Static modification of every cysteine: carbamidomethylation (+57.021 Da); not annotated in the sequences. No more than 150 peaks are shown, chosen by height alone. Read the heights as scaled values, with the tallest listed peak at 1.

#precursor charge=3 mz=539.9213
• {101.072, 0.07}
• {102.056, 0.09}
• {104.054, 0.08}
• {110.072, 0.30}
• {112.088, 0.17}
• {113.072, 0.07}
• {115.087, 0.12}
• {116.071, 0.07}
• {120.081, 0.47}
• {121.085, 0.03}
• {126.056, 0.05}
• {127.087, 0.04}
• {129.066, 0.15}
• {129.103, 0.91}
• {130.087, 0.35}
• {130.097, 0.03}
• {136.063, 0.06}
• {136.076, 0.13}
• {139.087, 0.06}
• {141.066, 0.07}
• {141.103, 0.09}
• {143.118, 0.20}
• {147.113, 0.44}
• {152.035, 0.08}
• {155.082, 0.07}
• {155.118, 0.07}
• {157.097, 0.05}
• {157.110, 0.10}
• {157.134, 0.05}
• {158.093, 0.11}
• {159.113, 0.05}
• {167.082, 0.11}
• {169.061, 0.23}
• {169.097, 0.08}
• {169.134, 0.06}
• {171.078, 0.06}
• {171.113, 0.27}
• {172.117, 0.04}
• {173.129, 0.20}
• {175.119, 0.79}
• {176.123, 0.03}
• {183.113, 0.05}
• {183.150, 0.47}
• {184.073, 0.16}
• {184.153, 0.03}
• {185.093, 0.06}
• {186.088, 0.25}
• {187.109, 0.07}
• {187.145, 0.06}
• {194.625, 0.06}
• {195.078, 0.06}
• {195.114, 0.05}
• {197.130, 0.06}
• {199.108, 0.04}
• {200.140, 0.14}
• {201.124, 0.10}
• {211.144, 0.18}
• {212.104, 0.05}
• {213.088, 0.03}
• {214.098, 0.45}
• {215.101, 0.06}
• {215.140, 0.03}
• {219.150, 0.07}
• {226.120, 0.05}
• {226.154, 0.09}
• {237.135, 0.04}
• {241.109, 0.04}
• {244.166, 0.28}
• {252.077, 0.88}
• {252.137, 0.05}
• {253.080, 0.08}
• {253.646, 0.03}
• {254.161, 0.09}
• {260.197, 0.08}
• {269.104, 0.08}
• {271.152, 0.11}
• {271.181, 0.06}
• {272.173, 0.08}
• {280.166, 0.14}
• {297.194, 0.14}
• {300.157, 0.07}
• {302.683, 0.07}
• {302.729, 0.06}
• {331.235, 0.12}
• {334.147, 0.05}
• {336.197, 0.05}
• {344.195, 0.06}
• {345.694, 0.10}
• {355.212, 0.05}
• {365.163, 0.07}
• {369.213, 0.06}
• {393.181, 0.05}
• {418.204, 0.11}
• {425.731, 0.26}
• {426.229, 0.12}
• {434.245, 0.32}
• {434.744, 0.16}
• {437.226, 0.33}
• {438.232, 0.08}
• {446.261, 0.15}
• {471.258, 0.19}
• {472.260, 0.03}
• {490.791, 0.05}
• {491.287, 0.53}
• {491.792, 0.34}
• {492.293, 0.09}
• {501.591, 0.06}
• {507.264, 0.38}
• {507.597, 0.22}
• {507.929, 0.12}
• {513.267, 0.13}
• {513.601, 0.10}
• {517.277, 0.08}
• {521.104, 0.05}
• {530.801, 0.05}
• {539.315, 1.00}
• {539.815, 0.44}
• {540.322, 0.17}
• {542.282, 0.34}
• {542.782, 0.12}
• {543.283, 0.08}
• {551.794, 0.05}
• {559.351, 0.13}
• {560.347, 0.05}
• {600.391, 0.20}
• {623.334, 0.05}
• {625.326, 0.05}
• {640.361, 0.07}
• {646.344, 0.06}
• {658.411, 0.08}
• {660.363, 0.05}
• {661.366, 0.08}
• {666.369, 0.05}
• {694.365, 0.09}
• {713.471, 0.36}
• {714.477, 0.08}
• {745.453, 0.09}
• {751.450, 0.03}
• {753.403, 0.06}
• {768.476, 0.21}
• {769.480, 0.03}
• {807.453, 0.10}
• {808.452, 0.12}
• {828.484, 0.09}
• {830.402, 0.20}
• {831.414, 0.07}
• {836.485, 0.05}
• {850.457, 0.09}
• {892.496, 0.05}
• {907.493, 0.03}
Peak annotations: no assignments
Match: none found
Precursor neutral mass: 1616.742 Da

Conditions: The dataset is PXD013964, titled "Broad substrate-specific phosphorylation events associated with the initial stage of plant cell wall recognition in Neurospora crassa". Organism(s): Neurospora crassa. Measured on Q Exactive.